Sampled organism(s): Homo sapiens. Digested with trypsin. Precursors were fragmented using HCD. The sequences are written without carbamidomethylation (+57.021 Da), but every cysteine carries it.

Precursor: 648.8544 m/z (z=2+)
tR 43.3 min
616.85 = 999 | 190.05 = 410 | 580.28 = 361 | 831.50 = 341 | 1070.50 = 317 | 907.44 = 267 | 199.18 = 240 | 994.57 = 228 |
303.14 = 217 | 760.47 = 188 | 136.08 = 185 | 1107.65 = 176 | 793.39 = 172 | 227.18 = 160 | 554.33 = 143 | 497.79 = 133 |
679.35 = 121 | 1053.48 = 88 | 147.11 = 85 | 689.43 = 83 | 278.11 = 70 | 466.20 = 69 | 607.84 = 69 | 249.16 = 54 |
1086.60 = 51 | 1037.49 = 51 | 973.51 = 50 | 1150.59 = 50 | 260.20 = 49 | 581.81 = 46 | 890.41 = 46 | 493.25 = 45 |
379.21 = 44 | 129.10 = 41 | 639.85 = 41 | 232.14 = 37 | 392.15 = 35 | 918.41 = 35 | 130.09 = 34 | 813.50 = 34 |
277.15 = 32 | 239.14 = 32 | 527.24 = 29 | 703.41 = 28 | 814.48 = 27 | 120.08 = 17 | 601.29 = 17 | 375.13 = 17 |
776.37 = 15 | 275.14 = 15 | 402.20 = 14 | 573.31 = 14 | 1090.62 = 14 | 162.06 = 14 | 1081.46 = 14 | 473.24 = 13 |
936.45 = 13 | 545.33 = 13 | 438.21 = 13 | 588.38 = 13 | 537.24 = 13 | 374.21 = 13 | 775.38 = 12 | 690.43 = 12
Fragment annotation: 616.85 [precursor-CH4SO^2]; 190.05 [b1]; 831.50 [y8]; 994.57 [y9]; 303.14 [b2]; 760.47 [y7]; 136.08 [imm(Y)]; 1107.65 [y10]; 554.33 [y10^2]; 497.79 [y9^2]; 147.11 [y1]; 689.43 [y6]; 466.20 [b3]; 249.16 [internal LY-CO]; 1086.60 [b10-CH4SO]; 973.51 [b9-CH4SO]; 1150.59 [b10]; 260.20 [y2]; 129.10 [y1-H2O]; 639.85 [precursor-H2O^2]; 130.09 [y1-NH3]; 813.50 [y8-H2O]; 277.15 [internal LY]; 239.14 [b2-CH4SO]; 814.48 [y8-NH3]; 275.14 [a2]; 402.20 [b3-CH4SO]; 1090.62 [y10-NH3]; 162.06 [a1]; 473.24 [b4-CH4SO]; 936.45 [b8]; 545.33 [y10-H2O^2]; 438.21 [a3]; 588.38 [y5]; 537.24 [b4]
Suggested sequence: (+42.01)-M(+15.99)LYAATRATLK (99%)
Mods: acetylation on the N-terminus and oxidation on M1 | Molecular formula: C57H97N15O17S | Matched intensity: 62% | Protein's organism: Homo sapiens